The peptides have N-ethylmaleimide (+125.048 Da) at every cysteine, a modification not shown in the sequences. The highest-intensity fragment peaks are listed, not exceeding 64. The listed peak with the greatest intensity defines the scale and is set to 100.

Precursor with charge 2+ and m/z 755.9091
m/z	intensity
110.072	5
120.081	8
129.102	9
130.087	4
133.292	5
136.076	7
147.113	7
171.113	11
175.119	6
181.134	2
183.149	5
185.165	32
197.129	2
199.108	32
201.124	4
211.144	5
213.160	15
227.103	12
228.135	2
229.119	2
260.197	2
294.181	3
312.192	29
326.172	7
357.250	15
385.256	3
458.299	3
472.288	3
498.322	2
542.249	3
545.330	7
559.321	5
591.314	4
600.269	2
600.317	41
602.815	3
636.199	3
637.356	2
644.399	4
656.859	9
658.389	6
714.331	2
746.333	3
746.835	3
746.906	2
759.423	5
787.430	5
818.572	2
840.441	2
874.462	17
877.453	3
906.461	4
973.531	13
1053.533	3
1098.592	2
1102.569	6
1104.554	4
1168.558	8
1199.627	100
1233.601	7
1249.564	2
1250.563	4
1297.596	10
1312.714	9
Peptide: TPIPEVSEVSSPIR - 99%
Elemental formula: C66H111N17O23 | Backbone bonds with an ion: 11 of 13 | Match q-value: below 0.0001 | Source protein: Lamin-B receptor (LBR, Q8MLV1) | Position in protein: 135-148 | Measured neutral mass: 1509.804 Da | Order not fixed by the main ion series: T1-P2, P12-I13
Fragment assignments: 175.119 [y1], 385.256 [y3], 472.288 [y4], 559.321 [y5], 658.389 [y6], 787.430 [y7], 874.462 [y8], 973.531 [y9], 1102.569 [y10], 1199.627 [y11], 600.317 [y11^2], 1312.714 [y12], 656.859 [y12^2], 199.108 [b2], 312.192 [b3], 637.356 [b6], 591.314 [y11-18^2], 294.181 [b3-18], 171.113 [a2], 746.906 [precursor-18^2], 183.149 [int. PI-28], 201.124 [int. EV-28], 211.144 [int. PI], 227.103 [int. PE], 229.119 [int. EV], 326.172 [int. PEV], 542.249 [int. PEVSE]

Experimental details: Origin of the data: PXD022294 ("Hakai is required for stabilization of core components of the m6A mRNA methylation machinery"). The sample derives from Drosophila melanogaster. Sample details: strain: S2R+; material: cells; genotype: control knockdown (lacZ dsRNA). Digestion protease: trypsin. Measured on Q Exactive Plus (HCD).